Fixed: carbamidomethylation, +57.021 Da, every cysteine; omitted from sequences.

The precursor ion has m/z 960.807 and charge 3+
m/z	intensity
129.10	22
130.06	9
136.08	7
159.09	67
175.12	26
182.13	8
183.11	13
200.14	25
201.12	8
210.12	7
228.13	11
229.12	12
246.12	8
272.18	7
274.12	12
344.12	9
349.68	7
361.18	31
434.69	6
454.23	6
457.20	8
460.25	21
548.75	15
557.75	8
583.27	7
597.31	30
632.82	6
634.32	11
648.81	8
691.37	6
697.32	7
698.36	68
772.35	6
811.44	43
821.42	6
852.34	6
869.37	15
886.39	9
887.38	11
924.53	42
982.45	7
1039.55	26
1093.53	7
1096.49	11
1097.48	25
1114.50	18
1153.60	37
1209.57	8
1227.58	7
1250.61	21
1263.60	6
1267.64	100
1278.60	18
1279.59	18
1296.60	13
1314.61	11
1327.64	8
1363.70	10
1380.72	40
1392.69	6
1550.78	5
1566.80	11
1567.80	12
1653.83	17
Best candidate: QVKDENGDIDISWINNDLITHVADR
Conf.: 99%
PTMs: none | Elemental formula: C123H194N36O44 | Cleavages seen: 16 of 24 | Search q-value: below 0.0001 | Measured neutral mass: 2879.399 Da | Order not shown by the fragments: Q1-V2, K3-D8, I9-D10, A23-D24
Interpreted peaks: 175.12 y1, 361.18 y3, 460.25 y4, 597.31 y5, 698.36 y6, 349.68 y6 2+, 811.44 y7, 924.53 y8, 1039.55 y9, 1153.60 y10, 1267.64 y11, 634.32 y11 2+, 1380.72 y12, 1566.80 y13, 1653.83 y14, 228.13 b2, 886.39 b8, 1114.50 b10, 557.75 b10 2+, 1227.58 b11, 1314.61 b12, 1250.61 y11-NH3, 1363.70 y12-NH3, 210.12 b2-H2O, 454.23 b4-NH3, 583.27 b5-NH3, 697.32 b6-NH3, 869.37 b8-NH3, 434.69 b8-H2O 2+, 982.45 b9-NH3, 1096.49 b10-H2O, 1097.48 b10-NH3, 548.75 b10-H2O 2+, 1209.57 b11-H2O, 1296.60 b12-H2O, 648.81 b12-H2O 2+, 200.14 a2, 183.11 int. IS-H2O, 201.12 int. IS, 229.12 int. DI, 246.12 int. SW-CO, 274.12 int. SW, 344.12 int. NND, 457.20 int. INND, 159.09 imm W, 1567.80 y13 13C

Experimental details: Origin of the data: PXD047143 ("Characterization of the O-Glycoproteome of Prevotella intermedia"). Sample organism: Prevotella intermedia ATCC 25611 = DSM 20706. Sample details: strain: ATCC 25611. Protease used: trypsin. The instrument used was Orbitrap Fusion Lumos.